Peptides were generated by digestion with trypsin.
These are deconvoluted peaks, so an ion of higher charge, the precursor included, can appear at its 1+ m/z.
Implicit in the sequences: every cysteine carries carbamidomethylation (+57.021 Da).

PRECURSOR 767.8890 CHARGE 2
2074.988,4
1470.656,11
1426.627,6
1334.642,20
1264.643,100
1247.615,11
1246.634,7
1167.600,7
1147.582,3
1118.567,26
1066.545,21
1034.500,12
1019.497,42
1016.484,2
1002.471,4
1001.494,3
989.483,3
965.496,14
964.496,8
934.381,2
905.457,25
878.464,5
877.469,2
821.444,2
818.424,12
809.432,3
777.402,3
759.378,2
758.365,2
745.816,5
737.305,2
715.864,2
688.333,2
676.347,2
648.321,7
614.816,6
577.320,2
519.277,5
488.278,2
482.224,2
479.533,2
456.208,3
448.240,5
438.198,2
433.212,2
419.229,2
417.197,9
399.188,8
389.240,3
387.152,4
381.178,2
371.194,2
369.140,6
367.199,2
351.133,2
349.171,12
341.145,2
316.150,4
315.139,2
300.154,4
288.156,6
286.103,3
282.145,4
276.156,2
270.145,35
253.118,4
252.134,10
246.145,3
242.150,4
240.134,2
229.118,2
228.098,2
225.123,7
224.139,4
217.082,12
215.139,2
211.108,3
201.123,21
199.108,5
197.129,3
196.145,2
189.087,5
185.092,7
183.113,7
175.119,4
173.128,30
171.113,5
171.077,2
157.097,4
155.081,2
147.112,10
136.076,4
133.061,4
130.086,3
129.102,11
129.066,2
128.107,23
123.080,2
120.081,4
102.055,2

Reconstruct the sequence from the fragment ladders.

A precursor at m/z 767.8890 with charge 2+ means a neutral mass of 1533.763 Da.

In the y series, reading runs from the C-terminus and begins at water plus a proton (19.018):
y1 147.112: +128.094 = K
y3 349.171: +202.059 = possibly A + M, or D + S
y4 448.240: +99.069 = V
y5 519.277: +71.037 = A
y6 648.321: +129.044 = E
y8 818.424: +170.103 = possibly A + V, or G + L/I
y9 905.457: +87.033 = S
y10 1019.497: +114.040 = N
y11 1118.567: +99.070 = V
y12 1247.615: +129.048 = E
y13 1334.642: +87.027 = S
MH+ - last y ion: 200.13 = possibly L/I + S, or T + V

b ions, from the N-terminus, starting at a proton (1.007):
b2 201.123: +200.116 = possibly L/I + S, or T + V
b3 288.156: +87.033 = S
b4 417.197: +129.041 = E
b ion 1016.484: +599.287 = an unassigned stretch

Combined: [gap 200.116]SEVNS[gap 170.103]EAV[gap 202.059]K. These steps give only the mass of each gap.

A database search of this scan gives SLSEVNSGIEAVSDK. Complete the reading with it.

SL accounts for the 200.116 gap (calc. 200.116).
GI accounts for the 170.103 gap (calc. 170.106).
SD accounts for the 202.059 gap (calc. 202.059).
Total: 1533.752 Da calculated, 1533.763 Da from the precursor.

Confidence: 0.90
Labelled peaks: 102.055 E immonium, 129.102 y1-H2O, 130.086 y1-NH3, 147.112 y1, 171.113 int GI, 173.128 a2, 183.113 b2-H2O, 189.087 int SE-CO, 201.123 b2, 211.108 int EV-H2O, 217.082 int SE, 229.118 int EV, 270.145 b3-H2O, 282.145 int GIE-H2O, 288.156 b3, 300.154 int GIE, 316.150 int SEV, 349.171 y3, 371.194 int GIEA, 399.188 b4-H2O, 417.197 b4, 448.240 y4, 519.277 y5, 648.321 y6, 818.424 y8, 905.457 y9, 1001.494 y10-H2O, 1002.471 y10-NH3, 1016.484 b10, 1019.497 y10, 1118.567 y11, 1247.615 y12, 1334.642 y13